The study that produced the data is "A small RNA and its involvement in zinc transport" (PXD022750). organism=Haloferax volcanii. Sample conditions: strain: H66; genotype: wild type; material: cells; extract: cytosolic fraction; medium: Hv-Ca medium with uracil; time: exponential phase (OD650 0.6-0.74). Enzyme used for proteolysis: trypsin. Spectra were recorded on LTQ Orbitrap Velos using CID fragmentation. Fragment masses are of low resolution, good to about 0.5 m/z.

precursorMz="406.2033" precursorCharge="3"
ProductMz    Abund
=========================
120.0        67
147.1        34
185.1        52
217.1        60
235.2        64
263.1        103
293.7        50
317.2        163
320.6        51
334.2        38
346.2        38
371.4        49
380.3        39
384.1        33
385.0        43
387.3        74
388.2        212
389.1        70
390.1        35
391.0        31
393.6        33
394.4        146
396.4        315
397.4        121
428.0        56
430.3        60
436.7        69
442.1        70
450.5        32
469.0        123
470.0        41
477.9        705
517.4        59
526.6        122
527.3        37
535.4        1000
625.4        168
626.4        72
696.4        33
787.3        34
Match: FDAHDNSLAVK, 99%
Mods: none; Formula: C53H81N15O18; Calculated mass: 1215.5884 Da; Precursor mass error: -0.3 ppm; Matched intensity: 59%; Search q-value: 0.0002; Precursor neutral mass: 1215.588 Da; Order not fixed by the main ion series: H4-D5, A9-V10
Labelled peaks:
147.1,y_1
235.2,a_2
263.1,b_2
293.7,b_5²⁺
317.2,y_3
334.2,b_3
394.4,b_7²⁺
430.3,y_4
469.0,y_9-H2O²⁺
477.9,y_9²⁺
517.4,y_5
526.6,y_10-H2O²⁺ or b_10-H2O²⁺
535.4,y_10²⁺
787.3,b_7